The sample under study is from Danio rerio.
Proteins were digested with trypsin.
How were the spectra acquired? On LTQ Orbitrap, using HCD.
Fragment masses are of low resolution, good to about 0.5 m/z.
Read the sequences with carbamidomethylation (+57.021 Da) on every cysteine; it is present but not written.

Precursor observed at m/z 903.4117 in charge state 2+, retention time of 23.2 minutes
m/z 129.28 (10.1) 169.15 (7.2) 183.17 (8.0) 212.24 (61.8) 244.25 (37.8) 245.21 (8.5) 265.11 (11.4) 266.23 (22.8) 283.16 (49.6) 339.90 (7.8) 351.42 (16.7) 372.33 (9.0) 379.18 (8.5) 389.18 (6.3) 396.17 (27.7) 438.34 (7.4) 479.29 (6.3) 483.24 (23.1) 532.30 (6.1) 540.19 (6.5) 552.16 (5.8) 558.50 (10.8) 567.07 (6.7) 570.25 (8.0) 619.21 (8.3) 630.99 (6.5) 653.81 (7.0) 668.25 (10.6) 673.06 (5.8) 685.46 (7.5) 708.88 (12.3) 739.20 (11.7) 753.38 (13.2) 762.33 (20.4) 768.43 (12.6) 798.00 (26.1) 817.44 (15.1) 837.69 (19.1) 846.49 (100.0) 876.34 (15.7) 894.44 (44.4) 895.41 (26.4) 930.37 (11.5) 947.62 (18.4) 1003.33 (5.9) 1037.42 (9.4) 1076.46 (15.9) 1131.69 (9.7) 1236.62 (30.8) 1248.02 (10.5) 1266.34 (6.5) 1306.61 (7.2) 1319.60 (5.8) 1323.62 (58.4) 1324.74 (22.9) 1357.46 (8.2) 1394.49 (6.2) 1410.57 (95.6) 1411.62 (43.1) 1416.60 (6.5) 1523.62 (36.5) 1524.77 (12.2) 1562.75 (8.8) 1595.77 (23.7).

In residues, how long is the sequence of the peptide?
17 residues long.

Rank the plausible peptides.
NPALSSCEATGCGEKPK
Est. probability: 99%

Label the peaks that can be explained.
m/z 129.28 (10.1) [?] 169.15 (7.2) [?] 183.17 (8.0) [?] 212.24 (61.8) [b(2)] 244.25 (37.8) [y(2)] 245.21 (8.5) [?] 265.11 (11.4) [b(3)-18] 266.23 (22.8) [b(3)-17] 283.16 (49.6) [b(3)] 339.90 (7.8) [?] 351.42 (16.7) [?] 372.33 (9.0) [y(3)] 379.18 (8.5) [b(4)-17] 389.18 (6.3) [?] 396.17 (27.7) [b(4)] 438.34 (7.4) [?] 479.29 (6.3) [?] 483.24 (23.1) [b(5)] 532.30 (6.1) [?] 540.19 (6.5) [y(5)-18] 552.16 (5.8) [b(6)-18] 558.50 (10.8) [y(5)] 567.07 (6.7) [?] 570.25 (8.0) [b(6)] 619.21 (8.3) [y(11)(2+)] 630.99 (6.5) [?] 653.81 (7.0) [?] 668.25 (10.6) [?] 673.06 (5.8) [?] 685.46 (7.5) [?] 708.88 (12.3) [?] 739.20 (11.7) [?] 753.38 (13.2) [y(14)-18(2+)] 762.33 (20.4) [y(14)(2+)] 768.43 (12.6) [?] 798.00 (26.1) [y(15)(2+)] 817.44 (15.1) [?] 837.69 (19.1) [?] 846.49 (100.0) [y(16)(2+)] 876.34 (15.7) [y(8)] 894.44 (44.4) [precursor-18(2+)] 895.41 (26.4) [?] 930.37 (11.5) [b(9)] 947.62 (18.4) [y(9)] 1003.33 (5.9) [a(10)] 1037.42 (9.4) [?] 1076.46 (15.9) [y(10)] 1131.69 (9.7) [?] 1236.62 (30.8) [y(11)] 1248.02 (10.5) [?] 1266.34 (6.5) [?] 1306.61 (7.2) [y(12)-17] 1319.60 (5.8) [?] 1323.62 (58.4) [y(12)] 1324.74 (22.9) [y(12) iso1] 1357.46 (8.2) [?] 1394.49 (6.2) [?] 1410.57 (95.6) [y(13)] 1411.62 (43.1) [y(13) iso1] 1416.60 (6.5) [b(14)-18] 1523.62 (36.5) [y(14)] 1524.77 (12.2) [y(14) iso1] 1562.75 (8.8) [b(15)] 1595.77 (23.7) [?].

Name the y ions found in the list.
y2, y3, y5, y8, y9, y10, y11, y12, y13, y14, y15 and y16.

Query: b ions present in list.
b2, b3, b4, b5, b6, b9 and b15.